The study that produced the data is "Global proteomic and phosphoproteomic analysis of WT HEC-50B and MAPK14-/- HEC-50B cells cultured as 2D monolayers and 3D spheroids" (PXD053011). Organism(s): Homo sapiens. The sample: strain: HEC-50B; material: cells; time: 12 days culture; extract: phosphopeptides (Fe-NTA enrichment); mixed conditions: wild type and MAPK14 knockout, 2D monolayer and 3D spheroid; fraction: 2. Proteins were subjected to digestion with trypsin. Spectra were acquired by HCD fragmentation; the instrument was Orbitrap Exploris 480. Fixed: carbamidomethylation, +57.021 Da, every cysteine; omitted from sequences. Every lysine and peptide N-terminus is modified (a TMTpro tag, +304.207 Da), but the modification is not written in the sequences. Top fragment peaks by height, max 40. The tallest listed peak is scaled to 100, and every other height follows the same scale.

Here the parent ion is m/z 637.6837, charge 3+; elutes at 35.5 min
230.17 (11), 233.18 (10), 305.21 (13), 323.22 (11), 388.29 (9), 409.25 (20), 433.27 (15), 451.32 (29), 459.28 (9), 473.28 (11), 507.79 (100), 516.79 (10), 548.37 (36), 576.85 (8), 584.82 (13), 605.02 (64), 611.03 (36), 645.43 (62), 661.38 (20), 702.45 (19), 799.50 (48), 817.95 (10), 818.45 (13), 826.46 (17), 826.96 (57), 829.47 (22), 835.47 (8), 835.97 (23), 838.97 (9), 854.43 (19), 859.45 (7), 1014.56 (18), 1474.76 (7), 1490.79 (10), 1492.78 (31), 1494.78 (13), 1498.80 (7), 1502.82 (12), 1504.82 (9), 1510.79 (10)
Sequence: QLDRQS(ph)PGPPK - high
PTMs: phosphorylation on S6
Elemental formula: C68[13C]14H138N19[15N]4O26P
Calculated monoisotopic mass: 1910.0272 Da
Error: +1.1 ppm
Cleavages seen: 9 of 10
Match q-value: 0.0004
Stretches of unproven order: L2-D3
Peaks accounted for: 507.79 [b6-H3PO4^2+], 605.02 [parent-H3PO4^3+], 645.43 [y3], 799.50 [y5], 548.37 [y2], 451.32 [y1], 409.25 [b4^2+], 661.38 [b3], 702.45 [y4], 1014.56 [b6-H3PO4], 433.27 [b1], 584.82 [b8-H3PO4^2+], 305.21 [whole tag], 323.22 [y3^2+], 473.28 [b5^2+], 576.85 [y8-H3PO4^2+]